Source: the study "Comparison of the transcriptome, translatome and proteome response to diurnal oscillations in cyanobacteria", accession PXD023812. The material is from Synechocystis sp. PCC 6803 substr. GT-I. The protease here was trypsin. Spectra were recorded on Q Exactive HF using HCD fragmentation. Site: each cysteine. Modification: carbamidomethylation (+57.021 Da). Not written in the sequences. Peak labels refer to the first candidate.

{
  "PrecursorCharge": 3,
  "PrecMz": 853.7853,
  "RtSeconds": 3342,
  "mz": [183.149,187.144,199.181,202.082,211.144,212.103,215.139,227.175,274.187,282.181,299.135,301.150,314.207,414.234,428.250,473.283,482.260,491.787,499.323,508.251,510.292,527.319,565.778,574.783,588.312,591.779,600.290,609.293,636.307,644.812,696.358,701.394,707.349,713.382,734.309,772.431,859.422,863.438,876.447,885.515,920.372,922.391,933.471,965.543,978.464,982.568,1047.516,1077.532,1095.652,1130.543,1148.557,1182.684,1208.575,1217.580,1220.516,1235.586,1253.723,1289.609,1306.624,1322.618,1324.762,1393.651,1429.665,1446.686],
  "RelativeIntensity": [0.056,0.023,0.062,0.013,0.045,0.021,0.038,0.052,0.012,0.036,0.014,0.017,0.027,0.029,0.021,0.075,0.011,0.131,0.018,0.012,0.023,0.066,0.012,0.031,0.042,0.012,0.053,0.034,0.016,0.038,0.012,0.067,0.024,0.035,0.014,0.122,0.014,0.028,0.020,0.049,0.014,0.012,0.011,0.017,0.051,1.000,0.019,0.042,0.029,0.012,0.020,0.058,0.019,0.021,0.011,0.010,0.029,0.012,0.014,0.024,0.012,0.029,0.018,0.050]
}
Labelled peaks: internal IP-CO = 183.15; a2 = 199.18; internal SN = 202.08; internal IP = 211.14; b2 = 227.18; y2 = 274.19; internal PLA = 282.18; internal SNV = 301.15; b3 = 314.21; internal ISNV = 414.23; b4 = 428.25; y4 = 473.28; y9²⁺ = 491.79; a5 = 499.32; b5-NH3 = 510.29; b5 = 527.32; y5 = 588.31; b7-NH3 = 696.36; y6 = 701.39; b7 = 713.38; y7 = 772.43; b8-NH3 = 859.42; b8 = 876.45; y8 = 885.52; b9 = 933.47; y9-NH3 = 965.54; y9 = 982.57; b10 = 1047.52; y10 = 1095.65; b11-H2O = 1130.54; b11 = 1148.56; y11 = 1182.68; b12-H2O = 1217.58; b12 = 1235.59; y12 = 1253.72; b13-NH3 = 1289.61; b13 = 1306.62; y13 = 1324.76; b15-H2O = 1446.69
Top candidate: IISNVGEYGNTSAASIPLALDQAVR
Probability correct: 99%
Elemental formula: C111H183N31O38
Monoisotopic mass: 2558.3340 Da
Share of listed intensity explained: 80%
Protein match: Beta-ketoacyl-[acyl-carrier-protein] synthase III (fabH, P73951)
Position in protein: 278-302
Measured neutral mass: 2558.334 Da
Likely co-fragmented peptide: TLVANMVDGVAQGFER, charge 2, m/z 853.93; its peaks: b2 = 215.14; y4 = 508.25; y5 = 636.31; y6 = 707.35; y8 = 863.44; y9 = 978.46; y10 = 1077.53; y11 = 1208.58; y12 = 1322.62; y13 = 1393.65